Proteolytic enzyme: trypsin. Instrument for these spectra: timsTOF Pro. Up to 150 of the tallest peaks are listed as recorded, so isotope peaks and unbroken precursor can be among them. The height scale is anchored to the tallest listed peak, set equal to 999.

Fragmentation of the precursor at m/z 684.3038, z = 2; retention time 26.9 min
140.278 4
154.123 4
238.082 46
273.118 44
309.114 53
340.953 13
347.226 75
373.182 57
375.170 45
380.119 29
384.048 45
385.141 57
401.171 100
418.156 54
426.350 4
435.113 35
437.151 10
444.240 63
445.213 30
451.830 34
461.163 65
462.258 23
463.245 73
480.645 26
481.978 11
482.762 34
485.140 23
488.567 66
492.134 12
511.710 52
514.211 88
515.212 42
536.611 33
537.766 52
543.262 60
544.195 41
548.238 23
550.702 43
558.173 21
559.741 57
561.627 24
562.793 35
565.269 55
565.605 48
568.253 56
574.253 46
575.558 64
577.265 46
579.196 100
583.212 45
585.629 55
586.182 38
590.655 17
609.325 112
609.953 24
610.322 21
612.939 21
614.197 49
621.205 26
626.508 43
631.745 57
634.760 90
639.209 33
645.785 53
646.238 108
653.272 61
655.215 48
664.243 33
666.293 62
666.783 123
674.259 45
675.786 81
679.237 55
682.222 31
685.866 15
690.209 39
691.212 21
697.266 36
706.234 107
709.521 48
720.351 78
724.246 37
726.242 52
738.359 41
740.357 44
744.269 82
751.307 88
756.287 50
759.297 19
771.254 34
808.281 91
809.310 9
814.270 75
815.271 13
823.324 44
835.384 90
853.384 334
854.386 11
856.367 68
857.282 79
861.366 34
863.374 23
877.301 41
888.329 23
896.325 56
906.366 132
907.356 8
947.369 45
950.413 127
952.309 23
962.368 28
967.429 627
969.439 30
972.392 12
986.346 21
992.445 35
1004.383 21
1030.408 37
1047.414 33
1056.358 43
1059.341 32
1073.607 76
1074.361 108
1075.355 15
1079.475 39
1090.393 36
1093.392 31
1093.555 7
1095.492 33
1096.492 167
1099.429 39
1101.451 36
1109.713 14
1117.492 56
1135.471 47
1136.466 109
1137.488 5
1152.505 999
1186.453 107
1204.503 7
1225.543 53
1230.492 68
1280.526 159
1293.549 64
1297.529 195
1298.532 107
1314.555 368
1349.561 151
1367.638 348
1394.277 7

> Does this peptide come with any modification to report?
Negative.

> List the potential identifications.
SQGQNDEFDSIK
Confidence in the match: firm

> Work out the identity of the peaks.
y_10 (1152.505), y_8 (967.429), y_7 (853.384), b_8 (906.366), y_8-NH3 (950.413), y_5 (609.325), b_4 (401.171), y_7-H2O (835.384), prec-NH3(2+) (675.786), y_6-H2O (720.351), y_3 (347.226), y_4-H2O (444.240), a_4 (373.182), y_10-NH3(2+) (568.253), y_10-NH3 (1135.471), b_3 (273.118), y_6 (738.359), b_10-H2O (1090.393), y_9 (1095.492), y_4 (462.258), b_8-H2O (888.329), y_9(2+) (548.238), b_7 (759.297), y_7 iso1 (854.386)

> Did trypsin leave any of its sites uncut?
None present.

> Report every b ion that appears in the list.
b3, b4, b7 and b8.